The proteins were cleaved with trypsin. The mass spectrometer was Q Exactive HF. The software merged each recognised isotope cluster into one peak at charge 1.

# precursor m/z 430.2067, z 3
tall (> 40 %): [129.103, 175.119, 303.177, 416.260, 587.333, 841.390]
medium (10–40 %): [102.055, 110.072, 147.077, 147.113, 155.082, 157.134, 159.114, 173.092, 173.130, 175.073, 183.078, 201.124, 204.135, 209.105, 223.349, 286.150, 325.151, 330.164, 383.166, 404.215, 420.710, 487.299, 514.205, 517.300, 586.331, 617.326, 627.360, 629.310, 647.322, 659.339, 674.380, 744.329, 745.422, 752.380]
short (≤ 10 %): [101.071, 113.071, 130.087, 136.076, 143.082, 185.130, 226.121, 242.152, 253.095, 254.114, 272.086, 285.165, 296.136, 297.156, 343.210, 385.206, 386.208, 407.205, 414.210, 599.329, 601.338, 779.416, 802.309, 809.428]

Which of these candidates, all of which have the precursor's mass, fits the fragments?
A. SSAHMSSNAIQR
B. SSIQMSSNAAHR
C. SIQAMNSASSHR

Choose A, SSAHMSSNAIQR.

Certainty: 99%
Marked peaks: 101.071: imm Q | 110.072: imm H | 147.077: a2 | 175.073: b2 | 175.119: y1 | 285.165: y2-H2O | 286.150: y2-NH3 | 296.136: internal SAH | 303.177: y2 | 383.166: b4 | 416.260: y3 | 487.299: y4 | 514.205: b5 | 601.338: y5 | 802.309: b8